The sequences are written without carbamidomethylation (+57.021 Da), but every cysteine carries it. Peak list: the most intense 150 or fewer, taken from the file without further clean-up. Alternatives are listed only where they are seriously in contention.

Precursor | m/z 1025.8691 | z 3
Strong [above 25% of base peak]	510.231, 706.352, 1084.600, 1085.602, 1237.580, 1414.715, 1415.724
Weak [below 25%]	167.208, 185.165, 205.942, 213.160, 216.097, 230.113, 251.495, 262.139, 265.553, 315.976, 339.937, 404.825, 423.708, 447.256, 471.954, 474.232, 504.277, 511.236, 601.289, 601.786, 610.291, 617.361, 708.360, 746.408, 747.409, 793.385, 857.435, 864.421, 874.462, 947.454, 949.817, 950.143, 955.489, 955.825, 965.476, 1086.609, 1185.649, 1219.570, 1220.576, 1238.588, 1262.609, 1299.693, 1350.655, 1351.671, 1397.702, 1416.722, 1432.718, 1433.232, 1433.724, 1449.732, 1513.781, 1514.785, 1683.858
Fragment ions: y2 +DK (262.14), y4 +GK (447.26), y5 +G (504.28), y6 +L (617.36), y7 +E (746.41), y8 +Q (874.46), y10 +PL (1084.60), y11 +T (1185.65), y12 +N (1299.69), y13 +D (1414.72), y14 +V (1513.78), b2 +IV (213.16), b15 (1449.73), y8-NH3 (857.44), y13-NH3 (1397.70), b15-NH3 (1432.72), a2 (185.17), internal QS (216.10), internal TQ (230.11), internal PPNSN (510.23), internal PPNSN+i (511.24), y7+i (747.41), y10+i (1085.60), y10+2i (1086.61), y13+i (1415.72), y13+2i (1416.72), b15-NH3+i (1433.72), y14+i (1514.79)
What it could be:
* IVPPNSNPVSATQSGIVDNTPLQELGGKDK | 90%
Mods: none
Calculated monoisotopic mass: 3074.5884 Da
Precursor mass error: -1.0 ppm
Matched intensity: 58%
Bond coverage: 13 of 29
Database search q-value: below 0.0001
Source protein: Trimeric autotransporter adhesin (Fjoh_2050, A5FI90)
Observed mass: 3074.585 Da
Residues whose order the peaks leave open: I1-V2, P3-G15, P21-L22, G27-K28, D29-K30

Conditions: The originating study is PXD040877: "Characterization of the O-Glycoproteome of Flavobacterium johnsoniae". Species: Flavobacterium johnsoniae UW101. The sample: strain: UW101; extract: SDS-PAGE gel bands, trypsin digest. Proteins were proteolysed with trypsin. Mass spectrometer used: Orbitrap Fusion Lumos.